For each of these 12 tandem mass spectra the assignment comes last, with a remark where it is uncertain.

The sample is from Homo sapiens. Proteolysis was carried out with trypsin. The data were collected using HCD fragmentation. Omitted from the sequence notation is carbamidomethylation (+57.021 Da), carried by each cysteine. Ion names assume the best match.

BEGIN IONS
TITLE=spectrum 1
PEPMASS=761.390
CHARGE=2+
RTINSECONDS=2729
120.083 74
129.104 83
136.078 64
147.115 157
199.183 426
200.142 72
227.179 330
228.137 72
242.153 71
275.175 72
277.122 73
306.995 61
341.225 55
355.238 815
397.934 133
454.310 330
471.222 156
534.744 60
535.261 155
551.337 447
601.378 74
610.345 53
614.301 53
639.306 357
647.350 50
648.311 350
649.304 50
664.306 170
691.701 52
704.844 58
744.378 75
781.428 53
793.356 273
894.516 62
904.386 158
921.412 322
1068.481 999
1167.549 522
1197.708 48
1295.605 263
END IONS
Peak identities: imm. F = 120.083, y1-H2O = 129.104, y1 = 147.115, a2 = 199.183, int. QV-CO = 200.142, b2 = 227.179, int. QV = 228.137, int. LQ = 242.153, int. LQV = 341.225, b3 = 355.238, b4 = 454.310, y8^2+ = 534.744, y4 = 535.261, b5 = 601.378, y10-H2O^2+ = 639.306, y10^2+ = 648.311, y5 = 664.306, y11^2+ = 704.844, y6 = 793.356, y7-NH3 = 904.386, y7 = 921.412, y8 = 1068.481, y9 = 1167.549, y10 = 1295.605
Candidates:
* LLQVFQEECVQ(+0.98)K, 0.99
Monoisotopic mass: 1520.7545 Da
Cleavages seen: 9 of 11
Precursor neutral mass: 1520.765 Da
Stretches of unproven order: C9-Q11

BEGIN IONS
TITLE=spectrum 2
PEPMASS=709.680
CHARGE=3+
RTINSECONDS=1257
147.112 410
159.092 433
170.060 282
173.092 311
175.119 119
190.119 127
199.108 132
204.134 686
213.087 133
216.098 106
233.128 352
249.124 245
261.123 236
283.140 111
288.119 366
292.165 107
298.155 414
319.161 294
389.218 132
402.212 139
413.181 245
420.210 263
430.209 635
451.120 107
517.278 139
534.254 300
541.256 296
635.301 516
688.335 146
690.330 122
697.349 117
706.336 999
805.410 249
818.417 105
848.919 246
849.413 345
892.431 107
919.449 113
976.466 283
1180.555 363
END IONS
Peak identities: y1 = 147.112, imm. W = 159.092, int. AT = 173.092, y2 = 204.134, int. DP = 213.087, int. TN = 216.098, int. PY-CO = 233.128, int. PY = 261.123, int. YK = 292.165, b2-NH3 = 298.155, y3 = 319.161, int. PYK = 389.218, a3 = 402.212, b3-NH3 = 413.181, y4 = 420.210, b3 = 430.209, int. PYKQ = 517.278, y5 = 534.254, y6 = 635.301, y7-H2O = 688.335, b5 = 690.330, y7 = 706.336, y8 = 805.410, b6 = 818.417, y16^2+ = 848.919, y9 = 919.449, y10 = 976.466, y12 = 1180.555
Candidates:
* KWDPYKQGFGNVATNTDGK with an M+1 precursor, 0.90
Monoisotopic mass: 2125.0229 Da
Cleavages seen: 14 of 18
Precursor neutral mass: 2126.018 Da (M+1 peak)
Stretches of unproven order: K1-D3, P4-Y5, G8-F9

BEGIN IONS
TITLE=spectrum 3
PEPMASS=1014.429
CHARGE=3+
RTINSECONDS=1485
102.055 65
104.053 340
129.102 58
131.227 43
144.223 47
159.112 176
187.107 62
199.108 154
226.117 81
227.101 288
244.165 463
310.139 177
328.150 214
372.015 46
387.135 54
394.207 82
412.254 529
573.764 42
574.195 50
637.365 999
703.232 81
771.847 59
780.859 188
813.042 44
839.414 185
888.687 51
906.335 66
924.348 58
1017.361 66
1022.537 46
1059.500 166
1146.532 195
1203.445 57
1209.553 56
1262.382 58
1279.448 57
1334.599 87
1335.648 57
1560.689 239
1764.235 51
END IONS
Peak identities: imm. E = 102.055, imm. M = 104.053, y1-H2O = 129.102, a2 = 159.112, b2 = 187.107, int. PE-CO = 199.108, int. PQ = 226.117, int. PE = 227.101, y2 = 244.165, int. PET-H2O = 310.139, int. PET = 328.150, int. PQPA = 394.207, y4 = 412.254, y11^2+ = 573.764, y6 = 637.365, int. PCDSNE = 703.232, y15-H2O^2+ = 771.847, y15^2+ = 780.859, y8 = 839.414, y10 = 1059.500, y11 = 1146.532, b11 = 1203.445, y13 = 1334.599, y15 = 1560.689
Candidates:
* SVPCDSNEANEMM(+15.99)PETSSGYSDPQPAPK, 0.50
* SVPCDSNEANEM(+15.99)MPETSSGYSDPQPAPK, 0.35
Precursor neutral mass: 3040.265 Da

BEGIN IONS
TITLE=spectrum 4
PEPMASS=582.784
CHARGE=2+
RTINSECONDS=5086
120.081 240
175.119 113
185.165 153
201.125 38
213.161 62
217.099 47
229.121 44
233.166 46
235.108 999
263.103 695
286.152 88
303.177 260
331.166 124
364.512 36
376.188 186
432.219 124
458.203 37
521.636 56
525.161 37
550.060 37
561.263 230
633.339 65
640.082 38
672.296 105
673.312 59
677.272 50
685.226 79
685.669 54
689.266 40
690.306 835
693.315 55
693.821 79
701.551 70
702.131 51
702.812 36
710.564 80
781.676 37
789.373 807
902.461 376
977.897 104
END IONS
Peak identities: imm. F = 120.081, y1 = 175.119, int. LV-CO = 185.165, int. LV = 213.161, a2 = 235.108, b2 = 263.103, y2-NH3 = 286.152, y2 = 303.177, b3 = 376.188, y3 = 432.219, y4 = 561.263, y5-H2O = 672.296, y5 = 690.306, y6 = 789.373, y7 = 902.461
Candidates:
* N(+0.98)FLVEEEQR, 0.99
Monoisotopic mass: 1163.5459 Da
Cleavages seen: 7 of 8
Precursor neutral mass: 1163.553 Da
Stretches of unproven order: N1-F2

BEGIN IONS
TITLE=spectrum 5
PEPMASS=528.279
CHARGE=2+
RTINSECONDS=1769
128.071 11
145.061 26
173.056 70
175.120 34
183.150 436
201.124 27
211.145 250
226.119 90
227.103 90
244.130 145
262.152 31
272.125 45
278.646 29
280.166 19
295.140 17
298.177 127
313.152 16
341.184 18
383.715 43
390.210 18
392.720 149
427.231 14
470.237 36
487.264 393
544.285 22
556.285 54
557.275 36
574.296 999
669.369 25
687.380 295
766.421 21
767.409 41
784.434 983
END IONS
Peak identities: a2 = 145.061, b2 = 173.056, y1 = 175.120, int. PL-CO = 183.150, int. LS = 201.124, int. PL = 211.145, int. PQ = 226.119, a3 = 244.130, y2 = 262.152, b3 = 272.125, y5-H2O^2+ = 278.646, int. PLS-H2O = 280.166, int. SPQ-H2O = 295.140, int. PLS = 298.177, int. SPQ = 313.152, y7-H2O^2+ = 383.715, y3 = 390.210, y7^2+ = 392.720, y4-NH3 = 470.237, y4 = 487.264, y5-H2O = 556.285, y5-NH3 = 557.275, y5 = 574.296, y6-H2O = 669.369, y6 = 687.380, y7-H2O = 766.421, y7-NH3 = 767.409, y7 = 784.434
Candidates:
* N(+0.98)GVPLSPQSR, 0.99
Monoisotopic mass: 1054.5407 Da
Cleavages seen: 8 of 9
Precursor neutral mass: 1054.543 Da
Stretches of unproven order: N1-G2

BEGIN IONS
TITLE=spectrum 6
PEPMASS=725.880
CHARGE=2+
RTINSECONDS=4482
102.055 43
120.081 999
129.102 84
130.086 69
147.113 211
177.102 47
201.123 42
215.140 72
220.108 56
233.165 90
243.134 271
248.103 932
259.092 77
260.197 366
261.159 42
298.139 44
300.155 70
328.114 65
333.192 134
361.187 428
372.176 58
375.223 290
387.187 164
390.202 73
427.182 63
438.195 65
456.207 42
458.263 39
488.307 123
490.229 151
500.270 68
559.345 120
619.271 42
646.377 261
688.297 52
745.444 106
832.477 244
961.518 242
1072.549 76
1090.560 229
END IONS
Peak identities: imm. E = 102.055, imm. F = 120.081, y1-H2O = 129.102, y1-NH3 = 130.086, y1 = 147.113, int. LE-CO = 215.140, a2 = 220.108, int. FL-CO = 233.165, int. LE = 243.134, b2 = 248.103, int. EE = 259.092, y2 = 260.197, int. FL = 261.159, int. ALD = 300.155, a3 = 333.192, b3 = 361.187, int. LEE = 372.176, y3 = 375.223, int. SALD = 387.187, int. FLE = 390.202, y4 = 488.307, b4 = 490.229, y5 = 559.345, b5 = 619.271, y6 = 646.377, b6-H2O = 688.297, y7 = 745.444, y8 = 832.477, y9 = 961.518, y10-H2O = 1072.549, y10 = 1090.560
Candidates:
* (+43.01)-GFLEESVSALDIK, 0.99
Monoisotopic mass: 1449.7351 Da
Cleavages seen: 11 of 12
Precursor neutral mass: 1449.745 Da
Stretches of unproven order: G1-F2

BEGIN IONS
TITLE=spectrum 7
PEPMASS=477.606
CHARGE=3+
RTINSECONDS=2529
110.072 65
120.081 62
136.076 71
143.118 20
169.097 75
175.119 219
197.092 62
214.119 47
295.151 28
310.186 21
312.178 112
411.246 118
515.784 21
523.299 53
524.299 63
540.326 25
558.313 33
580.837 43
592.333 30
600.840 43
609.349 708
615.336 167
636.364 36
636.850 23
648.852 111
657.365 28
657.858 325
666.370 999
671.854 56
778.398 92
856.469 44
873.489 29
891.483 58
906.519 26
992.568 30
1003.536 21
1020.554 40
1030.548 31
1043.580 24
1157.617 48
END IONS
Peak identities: imm. H = 110.072, imm. F = 120.081, imm. Y = 136.076, y1 = 175.119, b2-NH3 = 197.092, b2 = 214.119, y2-NH3 = 295.151, y2 = 312.178, y3 = 411.246, y8-NH3^2+ = 515.784, b5-NH3 = 523.299, y8^2+ = 524.299, b5 = 540.326, y4 = 558.313, y9^2+ = 580.837, y10-NH3^2+ = 600.840, y10^2+ = 609.349, y5 = 615.336, y11-NH3^2+ = 657.858, y11^2+ = 666.370, y6 = 778.398, b8-NH3 = 856.469, b8 = 873.489, y7 = 891.483, a9 = 992.568, b9-NH3 = 1003.536, b9 = 1020.554, y8-NH3 = 1030.548
Candidates:
* VNGIRIYGFVHR, 0.99
Monoisotopic mass: 1429.7943 Da
Cleavages seen: 11 of 11
Precursor neutral mass: 1429.796 Da
Stretches of unproven order: none

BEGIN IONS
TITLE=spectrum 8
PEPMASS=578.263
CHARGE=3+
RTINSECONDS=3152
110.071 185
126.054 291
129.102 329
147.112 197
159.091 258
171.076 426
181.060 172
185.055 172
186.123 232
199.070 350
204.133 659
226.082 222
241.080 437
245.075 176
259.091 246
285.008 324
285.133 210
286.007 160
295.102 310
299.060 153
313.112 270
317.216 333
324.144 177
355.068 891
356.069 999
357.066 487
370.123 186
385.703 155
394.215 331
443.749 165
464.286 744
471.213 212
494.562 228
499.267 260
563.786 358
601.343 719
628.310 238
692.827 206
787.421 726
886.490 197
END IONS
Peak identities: imm. H = 110.071, y1-H2O = 129.102, y1 = 147.112, imm. W = 159.091, y2-H2O = 186.123, b2-H2O = 199.070, y2 = 204.133, int. EE-H2O = 241.080, int. EE = 259.091, int. HF = 285.133, b3-H2O = 313.112, y3 = 317.216, int. WH = 324.144, y6-NH3^2+ = 385.703, y6^2+ = 394.215, y7^2+ = 443.749, y4 = 464.286, int. WHF = 471.213, y9-H2O^2+ = 563.786, y5 = 601.343, y10-H2O^2+ = 628.310, y11-H2O^2+ = 692.827, y6 = 787.421, y7 = 886.490
Candidates:
* ESNEEEQ(+0.98)VWHFLGK, 0.80
* ESN(+0.98)EEEQVWHFLGK, 0.15
Precursor neutral mass: 1731.767 Da

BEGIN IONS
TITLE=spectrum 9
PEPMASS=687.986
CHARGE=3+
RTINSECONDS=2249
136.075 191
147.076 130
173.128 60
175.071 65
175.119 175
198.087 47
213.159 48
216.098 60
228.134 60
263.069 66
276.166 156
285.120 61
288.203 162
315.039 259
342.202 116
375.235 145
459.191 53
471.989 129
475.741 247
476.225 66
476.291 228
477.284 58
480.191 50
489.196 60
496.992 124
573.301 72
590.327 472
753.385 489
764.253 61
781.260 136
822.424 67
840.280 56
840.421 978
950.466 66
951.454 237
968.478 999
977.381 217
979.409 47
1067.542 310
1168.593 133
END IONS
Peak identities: imm. Y = 136.075, a2 = 147.076, b2 = 175.071, y1 = 175.119, int. SQ-H2O = 198.087, int. SQ = 216.098, int. VQ = 228.134, int. DM(+15.99) = 263.069, y2 = 276.166, b3-H2O = 285.120, y3 = 375.235, y8-H2O^2+ = 475.741, y8-NH3^2+ = 476.225, y5-NH3 = 573.301, y5 = 590.327, y6 = 753.385, b7 = 781.260, y7 = 840.421, y8-H2O = 950.466, y8-NH3 = 951.454, y8 = 968.478, b9-H2O = 977.381, y9 = 1067.542, y10 = 1168.593
Candidates:
* SSQSEDM(+15.99)LTVQSYNTVTR, 0.99
Monoisotopic mass: 2060.9321 Da
Cleavages seen: 11 of 17
Precursor neutral mass: 2060.936 Da
Stretches of unproven order: Q3-M7, N14-T15

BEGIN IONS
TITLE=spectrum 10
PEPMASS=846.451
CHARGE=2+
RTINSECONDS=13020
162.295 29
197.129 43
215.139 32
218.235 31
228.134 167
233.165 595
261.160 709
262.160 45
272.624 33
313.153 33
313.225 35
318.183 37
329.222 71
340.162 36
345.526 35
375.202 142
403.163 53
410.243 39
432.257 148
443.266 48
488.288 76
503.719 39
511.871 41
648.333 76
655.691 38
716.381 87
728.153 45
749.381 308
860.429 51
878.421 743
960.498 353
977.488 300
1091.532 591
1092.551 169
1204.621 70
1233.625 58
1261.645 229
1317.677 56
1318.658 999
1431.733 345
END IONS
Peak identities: int. LN = 228.134, a2 = 233.165, b2 = 261.160, int. FIG = 318.183, int. FIGG = 375.202, y4 = 432.257, b5 = 488.288, y6 = 648.333, y14^2+ = 716.381, y7 = 749.381, y8 = 878.421, y9 = 977.488, y10 = 1091.532, y11 = 1204.621, y12 = 1261.645, y13 = 1318.658, y14 = 1431.733
Candidates:
* LFIGGLNVQ(+0.98)TSESGLR, 0.99
Monoisotopic mass: 1690.8890 Da
Cleavages seen: 10 of 15
Precursor neutral mass: 1690.887 Da
Stretches of unproven order: L1-F2, S11-E12, S13-R16

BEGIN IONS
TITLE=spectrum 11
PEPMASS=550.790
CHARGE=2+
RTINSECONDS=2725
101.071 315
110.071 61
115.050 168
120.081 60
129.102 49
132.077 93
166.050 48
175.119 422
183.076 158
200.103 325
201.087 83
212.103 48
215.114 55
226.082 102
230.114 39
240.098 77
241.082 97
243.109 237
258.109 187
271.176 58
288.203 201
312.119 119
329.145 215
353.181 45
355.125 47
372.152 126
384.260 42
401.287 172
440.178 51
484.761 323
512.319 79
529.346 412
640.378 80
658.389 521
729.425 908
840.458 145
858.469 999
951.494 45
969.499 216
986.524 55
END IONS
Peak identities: imm. Q = 101.071, b1 = 115.050, y1 = 175.119, int. EA-H2O = 183.076, int. EA = 201.087, a2 = 215.114, b2-NH3 = 226.082, int. QE-CO = 230.114, int. QE-H2O = 240.098, b2 = 243.109, int. QE = 258.109, y2-NH3 = 271.176, y2 = 288.203, int. QEA = 329.145, b3-NH3 = 355.125, b3 = 372.152, y3-NH3 = 384.260, y3 = 401.287, y8-H2O^2+ = 484.761, y4-NH3 = 512.319, y4 = 529.346, y5-H2O = 640.378, y5 = 658.389, y6 = 729.425, y7-H2O = 840.458, y7 = 858.469, y8-NH3 = 969.499, y8 = 986.524
Candidates:
* (+43.01)-AQEAEQLLR, 0.99
Monoisotopic mass: 1099.5622 Da
Cleavages seen: 8 of 8
Precursor neutral mass: 1099.565 Da
Stretches of unproven order: none

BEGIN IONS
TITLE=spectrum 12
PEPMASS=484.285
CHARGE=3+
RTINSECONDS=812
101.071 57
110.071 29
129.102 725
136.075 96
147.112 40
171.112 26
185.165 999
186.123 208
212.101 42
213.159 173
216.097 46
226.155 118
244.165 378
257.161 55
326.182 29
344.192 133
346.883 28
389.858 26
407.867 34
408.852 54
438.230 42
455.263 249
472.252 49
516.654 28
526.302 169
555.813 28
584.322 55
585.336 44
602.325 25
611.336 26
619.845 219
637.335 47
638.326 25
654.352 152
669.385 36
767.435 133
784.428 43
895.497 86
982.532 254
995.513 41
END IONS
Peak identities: imm. Q = 101.071, y1-H2O = 129.102, y1 = 147.112, int. VA = 171.112, a2 = 185.165, int. GK = 186.123, int. PN = 212.101, b2 = 213.159, int. SQ = 216.097, b5-H2O^2+ = 226.155, y2 = 244.165, int. AGK = 257.161, int. KSQ-H2O = 326.182, int. KSQ = 344.192, y4-NH3 = 438.230, y4 = 455.263, y5 = 526.302, y10^2+ = 555.813, y11^2+ = 584.322, y12-NH3^2+ = 611.336, y12^2+ = 619.845, y6-NH3 = 637.335, y6 = 654.352, y13^2+ = 669.385, y7 = 767.435, y8 = 895.497, y9 = 982.532
Candidates:
* LVAGKSQIQAPNPK, 0.99
Monoisotopic mass: 1449.8304 Da
Cleavages seen: 12 of 13
Precursor neutral mass: 1449.833 Da
Stretches of unproven order: P11-N12